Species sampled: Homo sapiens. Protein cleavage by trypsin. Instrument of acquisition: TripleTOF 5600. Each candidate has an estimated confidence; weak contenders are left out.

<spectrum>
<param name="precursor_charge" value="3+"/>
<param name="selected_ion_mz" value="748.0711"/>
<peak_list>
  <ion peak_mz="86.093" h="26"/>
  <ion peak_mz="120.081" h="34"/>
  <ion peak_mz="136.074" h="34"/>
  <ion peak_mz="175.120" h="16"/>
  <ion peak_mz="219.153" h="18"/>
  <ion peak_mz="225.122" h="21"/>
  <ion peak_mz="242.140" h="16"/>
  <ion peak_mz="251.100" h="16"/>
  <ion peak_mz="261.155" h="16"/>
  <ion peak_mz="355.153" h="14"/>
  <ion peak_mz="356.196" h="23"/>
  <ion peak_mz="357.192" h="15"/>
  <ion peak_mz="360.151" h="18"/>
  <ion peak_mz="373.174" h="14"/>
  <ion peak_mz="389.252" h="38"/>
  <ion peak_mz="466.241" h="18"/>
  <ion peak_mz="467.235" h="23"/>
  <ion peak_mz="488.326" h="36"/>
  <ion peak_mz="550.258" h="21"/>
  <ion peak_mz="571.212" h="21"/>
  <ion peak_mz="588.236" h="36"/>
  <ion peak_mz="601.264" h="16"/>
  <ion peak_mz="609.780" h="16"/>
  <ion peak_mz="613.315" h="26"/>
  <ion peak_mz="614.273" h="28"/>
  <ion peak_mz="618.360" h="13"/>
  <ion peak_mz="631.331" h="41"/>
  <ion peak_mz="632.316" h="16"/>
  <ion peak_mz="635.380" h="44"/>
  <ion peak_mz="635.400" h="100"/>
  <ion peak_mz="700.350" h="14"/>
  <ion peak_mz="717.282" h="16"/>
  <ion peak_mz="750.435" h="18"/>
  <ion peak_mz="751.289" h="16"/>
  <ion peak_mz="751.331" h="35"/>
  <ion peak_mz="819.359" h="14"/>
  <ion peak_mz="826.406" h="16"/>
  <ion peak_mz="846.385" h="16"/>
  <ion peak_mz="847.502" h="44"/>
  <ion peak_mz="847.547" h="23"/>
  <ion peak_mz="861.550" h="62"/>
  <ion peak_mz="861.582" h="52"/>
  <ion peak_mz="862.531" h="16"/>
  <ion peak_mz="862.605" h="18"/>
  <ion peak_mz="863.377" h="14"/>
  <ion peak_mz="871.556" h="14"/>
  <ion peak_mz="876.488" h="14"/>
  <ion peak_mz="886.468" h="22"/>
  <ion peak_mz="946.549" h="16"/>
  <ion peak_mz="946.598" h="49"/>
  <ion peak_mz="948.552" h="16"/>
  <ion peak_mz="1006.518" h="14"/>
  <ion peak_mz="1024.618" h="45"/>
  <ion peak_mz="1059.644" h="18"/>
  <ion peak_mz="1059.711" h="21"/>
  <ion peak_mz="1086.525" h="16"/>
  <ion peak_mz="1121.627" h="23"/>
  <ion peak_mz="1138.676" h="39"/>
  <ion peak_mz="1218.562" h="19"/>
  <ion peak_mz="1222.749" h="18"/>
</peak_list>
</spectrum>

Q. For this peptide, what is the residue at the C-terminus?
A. That is arginine (R).

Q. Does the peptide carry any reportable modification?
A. None to report.

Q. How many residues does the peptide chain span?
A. 18 amino acid residues.

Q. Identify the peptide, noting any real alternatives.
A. QLNQFPDFNNYLIFVLTR
Confidence in the match: 0.90

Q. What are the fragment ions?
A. 120.081 (imm F), 136.074 (imm Y), 175.120 (y(1)), 225.122 (b(2)-NH3), 356.196 (b(3)), 389.252 (y(3)), 466.241 (b(4)-H2O), 467.235 (b(4)-NH3), 488.326 (y(4)), 613.315 (b(5)-H2O), 618.360 (y(5)-NH3), 631.331 (b(5)), 635.380 (y(5)), 861.550 (y(7)), 1024.618 (y(8)), 1086.525 (b(9)-H2O), 1121.627 (y(9)-NH3), 1138.676 (y(9)), 1218.562 (b(10))

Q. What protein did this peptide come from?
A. Transportin-2 (TNPO2, O14787), residues 37 to 54.

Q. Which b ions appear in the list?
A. b3, b5 and b10.

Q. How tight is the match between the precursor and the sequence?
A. Theoretical m/z = 748.0600, thus error = +14.8 ppm.

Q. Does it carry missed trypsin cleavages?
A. The peptide contains none.